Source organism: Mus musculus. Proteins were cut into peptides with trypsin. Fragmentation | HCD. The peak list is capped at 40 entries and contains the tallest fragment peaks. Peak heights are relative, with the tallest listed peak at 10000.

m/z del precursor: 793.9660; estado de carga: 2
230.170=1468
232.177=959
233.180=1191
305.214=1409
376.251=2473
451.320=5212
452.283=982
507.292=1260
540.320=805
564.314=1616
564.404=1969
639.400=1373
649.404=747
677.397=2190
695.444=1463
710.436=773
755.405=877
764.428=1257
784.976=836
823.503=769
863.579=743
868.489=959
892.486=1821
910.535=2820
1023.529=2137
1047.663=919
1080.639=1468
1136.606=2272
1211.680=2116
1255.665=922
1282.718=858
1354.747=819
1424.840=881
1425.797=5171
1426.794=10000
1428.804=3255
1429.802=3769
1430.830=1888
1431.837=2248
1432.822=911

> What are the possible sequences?
[TMTpro]-AMGISQMLK[TMTpro]
Probability correct: 99%
Other candidates: none

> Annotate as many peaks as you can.
ion	m/z
whole tag	305.214
b1+	376.251
y1+	451.320
b2+	507.292
b3+	564.314
y2+	564.404
a4+	649.404
b4+	677.397
y3+	695.444
b5+	764.428
y4+	823.503
b6+	892.486
y5+	910.535
b7+	1023.529
y7+	1080.639
b8+	1136.606
y8+	1211.680